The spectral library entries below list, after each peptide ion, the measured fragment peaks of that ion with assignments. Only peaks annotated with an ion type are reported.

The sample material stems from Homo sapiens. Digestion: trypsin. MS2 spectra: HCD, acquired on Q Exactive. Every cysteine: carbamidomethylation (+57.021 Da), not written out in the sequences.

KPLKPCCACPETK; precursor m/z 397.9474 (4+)
BEGIN PEAKS
[105.066,211] "b2-NH3 2+"
[129.102,1000] "y1-H2O"
[130.086,230] "y1-NH3"
[133.043,379] "C(cam) immonium"
[147.113,371] "y1"
[226.155,115] "b2"
[230.150,109] "y2-H2O"
[237.631,217] "y4 2+"
[248.160,441] "y2"
[321.228,65] "b3-H2O"
[328.150,122] "internal-PET"
[339.239,122] "b3"
[359.192,267] "y3-H2O"
[377.203,70] "y3"
[442.727,227] "b7 2+"
[456.245,75] "y4-H2O"
[474.255,595] "y4"
[478.245,278] "b8 2+"
[489.157,63] "internal-PCCA"
END PEAKS
ID confidence: 99%